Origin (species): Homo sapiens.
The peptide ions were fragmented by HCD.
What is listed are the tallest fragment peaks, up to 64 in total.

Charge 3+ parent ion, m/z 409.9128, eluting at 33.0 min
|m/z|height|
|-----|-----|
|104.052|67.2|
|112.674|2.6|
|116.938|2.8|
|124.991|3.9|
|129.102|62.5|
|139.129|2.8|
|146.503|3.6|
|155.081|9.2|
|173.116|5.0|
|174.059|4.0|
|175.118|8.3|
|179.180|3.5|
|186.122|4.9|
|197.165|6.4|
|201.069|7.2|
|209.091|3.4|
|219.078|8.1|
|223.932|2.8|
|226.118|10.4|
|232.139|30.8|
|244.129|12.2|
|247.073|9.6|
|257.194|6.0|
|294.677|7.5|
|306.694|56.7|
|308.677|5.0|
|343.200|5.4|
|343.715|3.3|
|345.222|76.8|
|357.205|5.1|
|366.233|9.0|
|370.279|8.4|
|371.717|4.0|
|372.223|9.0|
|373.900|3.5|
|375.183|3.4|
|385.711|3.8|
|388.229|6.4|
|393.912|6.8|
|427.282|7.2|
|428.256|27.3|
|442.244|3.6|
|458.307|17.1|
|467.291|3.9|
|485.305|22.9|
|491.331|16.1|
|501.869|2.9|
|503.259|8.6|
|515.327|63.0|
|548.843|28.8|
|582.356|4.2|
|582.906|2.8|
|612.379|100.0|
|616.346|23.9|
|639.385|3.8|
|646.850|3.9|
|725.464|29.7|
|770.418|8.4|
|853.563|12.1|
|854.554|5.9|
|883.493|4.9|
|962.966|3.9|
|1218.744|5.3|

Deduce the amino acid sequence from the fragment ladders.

Precursor record: m/z 409.9128 | charge 3+ | neutral mass 1226.717 Da.

In the y series, reading runs from the C-terminus and begins at water plus a proton (19.018):
y1 175.118: +156.100 = R
y2 232.139: +57.021 = G
y3 345.222: +113.083 = L/I
y4 458.307: +113.085 = L/I
y5 515.327: +57.020 = G
y6 612.379: +97.052 = P
y7 725.464: +113.085 = L/I
y8 853.563: +128.099 = K
Final y -> MH+: 374.16 = residues left unassigned

b series read N-terminus first; origin at a proton (1.007):
b2 247.073: +246.066 = a gap, perhaps D + M
b4 503.259: +256.186 = maybe K + K
b5 616.346: +113.087 = L/I
b7 770.418: +154.072 = a gap, perhaps G + P
b8 883.493: +113.075 = L/I
Remainder from the last b ion to MH+ minus water: 326.22 = residues left unassigned

Given the precursor mass, the b ion at 247.073 and the y ion at 853.563 break bonds that are 128.10 apart: K

That gives <gap 246.066>KKLPGLLGR; these steps do not settle the rest. Mass does not tell L from I, so L stands for either.

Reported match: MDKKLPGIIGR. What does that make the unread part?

The gap of 246.066 is MD, calculated 246.067.
Its calculated mass is 1226.717 Da, and the precursor gives 1226.717.

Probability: 99%
Fragment matches:
| m/z | ion |
|---|---|
| 175.118 | y_1 |
| 232.139 | y_2 |
| 345.222 | y_3 |
| 173.116 | y_3^2 |
| 458.307 | y_4 |
| 515.327 | y_5 |
| 612.379 | y_6 |
| 306.694 | y_6^2 |
| 725.464 | y_7 |
| 853.563 | y_8 |
| 427.282 | y_8^2 |
| 491.331 | y_9^2 |
| 548.843 | y_10^2 |
| 366.233 | y_10^3 |
| 247.073 | b_2 |
| 503.259 | b_4 |
| 616.346 | b_5 |
| 308.677 | b_5^2 |
| 357.205 | b_6^2 |
| 770.418 | b_7 |
| 385.711 | b_7^2 |
| 883.493 | b_8 |
| 219.078 | a_2 |
| 155.081 | int PG |
| 244.129 | int DK |
| 257.194 | int KK |
| 370.279 | int KKL |
| 372.223 | int DKK |
| 485.305 | int DKKL |
| 104.052 | Imm-M |